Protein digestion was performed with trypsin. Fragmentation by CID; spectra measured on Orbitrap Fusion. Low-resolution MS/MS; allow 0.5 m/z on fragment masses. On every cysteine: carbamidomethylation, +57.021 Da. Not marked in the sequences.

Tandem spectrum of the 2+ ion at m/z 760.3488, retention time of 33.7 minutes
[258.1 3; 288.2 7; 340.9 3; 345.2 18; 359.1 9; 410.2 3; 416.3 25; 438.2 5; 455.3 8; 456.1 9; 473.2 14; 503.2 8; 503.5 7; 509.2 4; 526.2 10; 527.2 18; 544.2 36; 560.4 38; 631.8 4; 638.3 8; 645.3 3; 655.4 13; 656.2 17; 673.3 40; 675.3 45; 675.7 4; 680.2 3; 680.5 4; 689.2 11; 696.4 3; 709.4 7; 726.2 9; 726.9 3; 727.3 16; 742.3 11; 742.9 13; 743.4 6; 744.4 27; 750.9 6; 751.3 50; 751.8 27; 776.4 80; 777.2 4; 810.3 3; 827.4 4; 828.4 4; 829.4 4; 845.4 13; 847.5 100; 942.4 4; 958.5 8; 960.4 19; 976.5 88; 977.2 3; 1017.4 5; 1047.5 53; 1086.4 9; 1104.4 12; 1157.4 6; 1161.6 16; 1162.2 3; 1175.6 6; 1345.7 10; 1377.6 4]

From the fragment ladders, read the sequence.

Precursor (2+) at m/z 760.3488: neutral mass 1518.683 Da.

y series, C-terminal end first, starting from the mass of water plus a proton (19.018):
y2 288.2: +269.2 = perhaps L/I + R (order unknown)
y3 345.2: +57.0 = G
y4 416.3: +71.1 = A
y5 503.2: +86.9 = S
y6 560.4: +57.2 = G
y7 675.3: +114.9 = D
y8 776.4: +101.1 = T
y9 847.5: +71.1 = A
y10 976.5: +129.0 = E
y11 1047.5: +71.0 = A
y12 1161.6: +114.1 = N
y14 1377.6: +216.0 = perhaps D + T, or E + S (order unknown)
Gap from the last y ion to MH+: 142.1 = tentatively A + A

For the b series, read from the N-terminus and start from a proton (1.007):
b 258.1: +257.1 = perhaps A + W, or C(+57.02) + P, or E + K/Q, or R + T (order unknown)
b 359.1: +101.0 = T
b 473.2: +114.1 = N
b 544.2: +71.0 = A
b 673.3: +129.1 = E
b 744.4: +71.1 = A
b 845.4: +101.0 = T
b 960.4: +115.0 = D
b 1017.4: +57.0 = G
b 1104.4: +87.0 = S
b 1175.6: +71.2 = A
b 1345.7: +170.1 = perhaps A + V, or G + L/I (order unknown)
Last b -> MH+ - H2O (whole peptide): 156.0 = R

Across the two ladders, b 258.1 to the complement of y 1377.6: 115.0 = D
Across the two ladders, b 1345.7 to the complement of y 288.2: 113.2 = L/I

These steps get as far as (142.1 Da)DTNAEATDGSAGLR, leaving the gaps open. Each L may be isoleucine.

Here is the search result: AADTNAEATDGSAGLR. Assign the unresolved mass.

AA accounts for the 142.1 gap (calc. 142.074).
Calculated mass 1518.691 Da; observed 1518.683 Da.

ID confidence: 0.99
Assigned peaks: 288.2 y2, 345.2 y3, 416.3 y4, 503.2 y5, 560.4 y6, 675.3 y7, 776.4 y8, 847.5 y9, 976.5 y10, 1047.5 y11, 1161.6 y12, 631.8 y13^2, 1377.6 y14, 689.2 y14^2, 258.1 b3, 359.1 b4, 473.2 b5, 544.2 b6, 673.3 b7, 744.4 b8, 845.4 b9, 960.4 b10, 1017.4 b11, 1104.4 b12, 1175.6 b13, 1345.7 b15, 829.4 y9-H2O, 958.5 y10-H2O, 455.3 b5-H2O, 456.1 b5-NH3, 526.2 b6-H2O, 527.2 b6-NH3, 655.4 b7-H2O, 656.2 b7-NH3, 726.2 b8-H2O, 727.3 b8-NH3, 827.4 b9-H2O, 942.4 b10-H2O, 1086.4 b12-H2O, 1157.4 b13-H2O, 645.3 a7, 751.3 prec-H2O^2